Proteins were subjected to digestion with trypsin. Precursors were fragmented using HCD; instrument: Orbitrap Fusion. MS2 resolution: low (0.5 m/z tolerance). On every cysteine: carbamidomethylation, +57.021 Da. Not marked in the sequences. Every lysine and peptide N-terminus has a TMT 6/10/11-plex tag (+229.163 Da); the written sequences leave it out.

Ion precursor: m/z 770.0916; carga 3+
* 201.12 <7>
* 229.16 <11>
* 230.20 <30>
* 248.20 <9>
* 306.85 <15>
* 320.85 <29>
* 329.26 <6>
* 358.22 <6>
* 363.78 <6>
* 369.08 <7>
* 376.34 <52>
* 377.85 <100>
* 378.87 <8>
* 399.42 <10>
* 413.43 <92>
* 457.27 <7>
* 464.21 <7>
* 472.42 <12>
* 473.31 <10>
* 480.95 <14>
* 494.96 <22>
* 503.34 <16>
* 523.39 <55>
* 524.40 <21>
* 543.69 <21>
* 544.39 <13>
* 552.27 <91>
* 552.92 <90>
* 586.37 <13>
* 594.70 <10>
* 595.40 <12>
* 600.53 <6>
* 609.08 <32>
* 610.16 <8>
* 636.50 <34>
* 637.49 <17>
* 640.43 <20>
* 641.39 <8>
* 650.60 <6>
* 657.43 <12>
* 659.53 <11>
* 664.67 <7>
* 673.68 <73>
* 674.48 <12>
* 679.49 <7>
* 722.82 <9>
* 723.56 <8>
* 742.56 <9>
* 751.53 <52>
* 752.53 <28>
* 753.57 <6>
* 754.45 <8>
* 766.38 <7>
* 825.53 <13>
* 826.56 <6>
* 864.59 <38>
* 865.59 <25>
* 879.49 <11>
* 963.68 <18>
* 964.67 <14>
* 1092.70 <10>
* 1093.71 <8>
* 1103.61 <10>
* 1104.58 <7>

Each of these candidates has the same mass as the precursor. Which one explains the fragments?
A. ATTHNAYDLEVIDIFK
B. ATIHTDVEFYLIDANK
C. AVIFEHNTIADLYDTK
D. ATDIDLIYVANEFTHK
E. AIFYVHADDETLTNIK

Answer: A
Matched b and y ion counts: 21 for A, 2 for B, 3 for C, 1 for D and 4 for E.

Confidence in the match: 0.99
Interpreted peaks: 376.34 y1 +K; 523.39 y2 +F; 636.50 y3 +I; 751.53 y4 +D; 864.59 y5 +I; 963.68 y6 +V; 1092.70 y7 +E; 742.56 y10++ +YDL; 503.34 b3 +ATT; 640.43 b4 +H; 320.85 b4++; 754.45 b5 +N; 377.85 b5++; 825.53 b6 +A; 413.43 b6++; 494.96 b7++ +Y; 1103.61 b8 +D; 552.27 b8++; 609.08 b9++ +L; 673.68 b10++ +E; 722.82 b11++ +V; 524.40 y2 13C; 637.49 y3 13C; 641.39 b4 13C; 752.53 y4 13C; 826.56 b6 13C; 865.59 y5 13C; 1093.71 y7 13C; 1104.58 b8 13C